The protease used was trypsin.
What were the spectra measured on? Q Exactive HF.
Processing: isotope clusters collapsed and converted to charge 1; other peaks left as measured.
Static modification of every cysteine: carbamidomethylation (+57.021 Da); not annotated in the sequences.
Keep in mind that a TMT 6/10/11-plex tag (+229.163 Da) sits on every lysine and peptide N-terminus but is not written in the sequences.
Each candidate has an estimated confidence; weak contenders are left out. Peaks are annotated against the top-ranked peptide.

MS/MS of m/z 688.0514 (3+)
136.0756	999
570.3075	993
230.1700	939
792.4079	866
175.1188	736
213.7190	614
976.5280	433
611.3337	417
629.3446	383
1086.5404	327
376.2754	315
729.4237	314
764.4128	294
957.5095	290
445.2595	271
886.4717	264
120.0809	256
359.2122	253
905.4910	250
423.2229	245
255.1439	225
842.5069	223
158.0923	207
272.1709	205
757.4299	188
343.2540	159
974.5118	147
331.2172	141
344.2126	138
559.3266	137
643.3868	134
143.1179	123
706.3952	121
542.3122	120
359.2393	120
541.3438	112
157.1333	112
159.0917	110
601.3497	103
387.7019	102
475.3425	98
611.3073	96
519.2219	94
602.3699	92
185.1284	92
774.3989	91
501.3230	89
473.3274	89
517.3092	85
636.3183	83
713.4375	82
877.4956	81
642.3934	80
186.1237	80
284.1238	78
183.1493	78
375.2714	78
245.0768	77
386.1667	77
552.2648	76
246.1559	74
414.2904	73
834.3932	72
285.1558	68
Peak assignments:
y1 175.12
y2 272.17
y3++ 186.12
y5 541.34
y6 642.39
y7 729.42
y8 842.51
b1 359.21
b3 570.31
b5 764.41
b6 877.50
y1-NH3 158.09
y2-NH3 255.14
b7-H2O 974.51
a1 331.22
a3 542.31
int. PPID 423.22
int. PPIDE 552.26
cleaved tag 230.17
Hits:
* EPNPPIDEVISTGIVPR: 99%
Calculated monoisotopic mass: 2061.1309 Da; Error: +0.7 ppm; Precursor neutral mass: 2061.132 Da